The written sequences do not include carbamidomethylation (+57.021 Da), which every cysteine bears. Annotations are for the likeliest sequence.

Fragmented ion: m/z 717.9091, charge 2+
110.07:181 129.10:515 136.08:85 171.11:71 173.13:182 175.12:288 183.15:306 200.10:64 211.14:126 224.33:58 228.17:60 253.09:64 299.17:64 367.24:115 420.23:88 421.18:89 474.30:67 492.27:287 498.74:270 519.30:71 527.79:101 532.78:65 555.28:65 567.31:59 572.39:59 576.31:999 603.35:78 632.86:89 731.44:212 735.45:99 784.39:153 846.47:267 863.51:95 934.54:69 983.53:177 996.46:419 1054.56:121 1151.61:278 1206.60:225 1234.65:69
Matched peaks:
Imm-H	110.07
b2	171.11
y1	175.12
internal-LP-CO	183.15
internal-LP	211.14
internal-HD	253.09
internal-PAHD	421.18
y4	474.30
y8^2	492.27
y9^2	527.79
y10-H2O^2	567.31
y10^2	576.31
y5	603.35
y11^2	632.86
y6	731.44
y7	846.47
y8	983.53
y9	1054.56
y10	1151.61
Possible sequences:
1. LGLPAHDKEVTVR, high, 99%
Molecular formula: C63H107N19O19 | Monoisotopic mass: 1433.7991 Da | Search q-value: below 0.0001 | Measured neutral mass: 1433.804 Da | Residues the ladder does not order: L1-G2, V10-V12

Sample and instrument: Sample origin: Streptomyces peucetius subsp. caesius. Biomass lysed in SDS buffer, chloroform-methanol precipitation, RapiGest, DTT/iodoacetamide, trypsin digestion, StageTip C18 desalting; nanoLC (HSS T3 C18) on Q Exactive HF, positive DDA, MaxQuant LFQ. Proteolysis: trypsin. Instrument: Q Exactive HF; fragmentation: HCD.